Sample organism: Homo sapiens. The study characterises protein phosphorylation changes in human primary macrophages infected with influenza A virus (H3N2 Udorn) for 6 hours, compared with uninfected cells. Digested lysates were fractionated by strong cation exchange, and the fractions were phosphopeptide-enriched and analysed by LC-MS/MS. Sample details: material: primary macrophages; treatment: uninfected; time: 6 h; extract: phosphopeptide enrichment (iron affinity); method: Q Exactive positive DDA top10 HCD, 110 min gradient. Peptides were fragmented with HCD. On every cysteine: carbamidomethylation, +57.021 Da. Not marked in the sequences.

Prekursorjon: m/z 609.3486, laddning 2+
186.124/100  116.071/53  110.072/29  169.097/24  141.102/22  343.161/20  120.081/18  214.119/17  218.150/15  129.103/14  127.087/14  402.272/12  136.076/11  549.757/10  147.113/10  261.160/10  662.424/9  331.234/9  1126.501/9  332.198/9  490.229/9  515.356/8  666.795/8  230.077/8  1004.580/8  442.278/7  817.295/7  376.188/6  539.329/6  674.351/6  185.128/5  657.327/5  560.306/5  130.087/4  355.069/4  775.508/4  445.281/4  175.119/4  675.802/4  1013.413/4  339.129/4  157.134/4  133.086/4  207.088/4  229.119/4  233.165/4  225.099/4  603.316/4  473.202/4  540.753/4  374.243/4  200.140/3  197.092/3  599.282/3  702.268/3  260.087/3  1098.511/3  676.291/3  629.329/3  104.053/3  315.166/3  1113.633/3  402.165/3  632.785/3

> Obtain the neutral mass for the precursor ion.
1216.683 Da, calculated as (m/z − 1.00728) × 2.

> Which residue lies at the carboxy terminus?
Lysine, i.e. K.

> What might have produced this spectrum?
NVNDLFLAIAK [almost certain, 99%]

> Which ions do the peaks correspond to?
{"a2": 186.124, "int(NDL)": 343.161, "imm. F": 120.081, "b2": 214.119, "y2": 218.150, "y1-H2O": 129.103, "y4": 402.272, "y1": 147.113, "y6": 662.424, "y3": 331.234, "int(FLA)": 332.198, "int(NDLF)": 490.229, "y5": 515.356, "y9": 1004.580, "int(DLF)": 376.188, "y1-NH3": 130.087, "y7": 775.508, "int(LFLA)": 445.281, "int(LFL)": 374.243, "y2-H2O": 200.140, "b2-NH3": 197.092}